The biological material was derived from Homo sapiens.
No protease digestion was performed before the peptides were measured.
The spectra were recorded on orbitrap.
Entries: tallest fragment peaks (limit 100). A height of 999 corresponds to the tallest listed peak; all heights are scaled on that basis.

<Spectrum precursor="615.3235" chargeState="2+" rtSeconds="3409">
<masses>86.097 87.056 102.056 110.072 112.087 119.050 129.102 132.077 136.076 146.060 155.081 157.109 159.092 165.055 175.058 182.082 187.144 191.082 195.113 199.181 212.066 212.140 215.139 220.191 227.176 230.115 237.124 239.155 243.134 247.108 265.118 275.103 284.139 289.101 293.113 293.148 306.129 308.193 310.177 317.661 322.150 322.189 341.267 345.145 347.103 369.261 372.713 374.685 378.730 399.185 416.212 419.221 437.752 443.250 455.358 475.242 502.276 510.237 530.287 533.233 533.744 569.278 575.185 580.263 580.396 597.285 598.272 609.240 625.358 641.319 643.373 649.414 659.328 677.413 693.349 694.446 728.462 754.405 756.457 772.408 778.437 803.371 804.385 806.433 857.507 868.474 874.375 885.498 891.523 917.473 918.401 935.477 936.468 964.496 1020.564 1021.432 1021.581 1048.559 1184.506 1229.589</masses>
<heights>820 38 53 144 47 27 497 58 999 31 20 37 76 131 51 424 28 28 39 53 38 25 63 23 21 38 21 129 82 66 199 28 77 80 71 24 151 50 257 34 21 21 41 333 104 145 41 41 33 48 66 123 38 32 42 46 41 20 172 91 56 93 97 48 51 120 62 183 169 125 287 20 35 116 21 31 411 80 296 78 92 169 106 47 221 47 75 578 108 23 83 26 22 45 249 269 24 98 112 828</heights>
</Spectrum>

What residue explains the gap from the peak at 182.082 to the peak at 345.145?
The observed gap, 163.063, agrees with the residue mass of tyrosine (Y), 163.063.

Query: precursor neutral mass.
Neutral mass: 1228.632 Da; formula: (m/z − 1.00728) × 2.

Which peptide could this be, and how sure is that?
RMNKLIEYY, near certain

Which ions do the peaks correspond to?
| m/z | ion |
|---|---|
| 136.076 | imm Y |
| 86.097 | imm L/I |
| 885.498 | b7 |
| 182.082 | y1 |
| 728.462 | a6 |
| 345.145 | y2 |
| 756.457 | b6 |
| 643.373 | b5 |
| 1020.564 | a8 |
| 857.507 | a7 |
| 530.287 | b4 |
| 625.358 | b5-18 |
| 1048.559 | b8 |
| 102.056 | imm E |
| 112.087 | imm R-17 |
| 868.474 | b7-17 |
| 87.056 | imm N |
| 378.730 | b6(2+) |
| 443.250 | b7(2+) |
| 322.189 | b5(2+) |

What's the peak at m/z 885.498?
m/z: 885.498 | Ion: b7 | Description: the first 7 residues (RMNKLIE), charge 1+

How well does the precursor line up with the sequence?
Theory gives m/z 615.3210; the error is then +4.1 ppm.